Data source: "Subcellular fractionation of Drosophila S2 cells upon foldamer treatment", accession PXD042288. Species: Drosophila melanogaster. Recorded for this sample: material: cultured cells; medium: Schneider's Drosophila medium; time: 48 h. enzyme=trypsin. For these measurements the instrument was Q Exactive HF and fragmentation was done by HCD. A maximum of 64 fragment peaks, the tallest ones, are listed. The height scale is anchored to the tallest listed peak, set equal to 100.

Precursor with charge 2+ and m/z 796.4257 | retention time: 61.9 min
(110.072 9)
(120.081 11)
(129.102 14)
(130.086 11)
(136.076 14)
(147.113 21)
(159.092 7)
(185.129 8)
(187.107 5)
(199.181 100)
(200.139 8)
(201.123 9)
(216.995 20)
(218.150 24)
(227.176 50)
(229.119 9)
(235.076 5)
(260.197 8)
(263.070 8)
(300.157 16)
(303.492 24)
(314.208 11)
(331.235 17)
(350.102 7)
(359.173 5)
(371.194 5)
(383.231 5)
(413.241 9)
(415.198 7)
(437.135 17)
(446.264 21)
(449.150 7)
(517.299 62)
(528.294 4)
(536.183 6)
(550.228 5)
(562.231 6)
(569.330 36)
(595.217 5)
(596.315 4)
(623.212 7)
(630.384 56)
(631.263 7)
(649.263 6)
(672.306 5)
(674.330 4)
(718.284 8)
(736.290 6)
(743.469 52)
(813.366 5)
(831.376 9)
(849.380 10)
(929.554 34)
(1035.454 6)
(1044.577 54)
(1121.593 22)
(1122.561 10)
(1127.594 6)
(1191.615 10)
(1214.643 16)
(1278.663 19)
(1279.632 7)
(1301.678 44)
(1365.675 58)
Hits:
1) LLSSM(ox)DWLIADIAK	confident
Chemical formula: C72H118N16O22S | Calculated monoisotopic mass: 1590.8327 Da | Explained intensity: 76% | Bond coverage: 12 of 13 | Order taken from the database: none
Identified fragments: 129.102 is y1-18, 130.086 is y1-17, 147.113 is y1, 159.092 is immonium W, 185.129 is IA internal, 199.181 is a2, 200.139 is y2-18, 201.123 is y2-17, 218.150 is y2, 227.176 is b2, 229.119 is DI internal, 235.076 is SM(ox) internal, 263.070 is M(ox)D internal, 300.157 is IAD internal, 314.208 is b3, 331.235 is y3, 350.102 is SM(ox)D internal, 371.194 is ADIA internal, 383.231 is b4-18, 413.241 is LIAD internal, 415.198 is DWL internal, 437.135 is SSM(ox)D internal, 446.264 is y4, 449.150 is M(ox)DW internal, 517.299 is y5, 536.183 is SM(ox)DW internal, 562.231 is M(ox)DWL internal, 596.315 is y10^2+, 630.384 is y6, 674.330 is y12-18^2+, 743.469 is y7, 831.376 is b7-18, 849.380 is b7, 929.554 is y8, 1044.577 is y9, 1191.615 is y10, 1214.643 is y11-64, 1301.678 is y12-64, 1365.675 is y12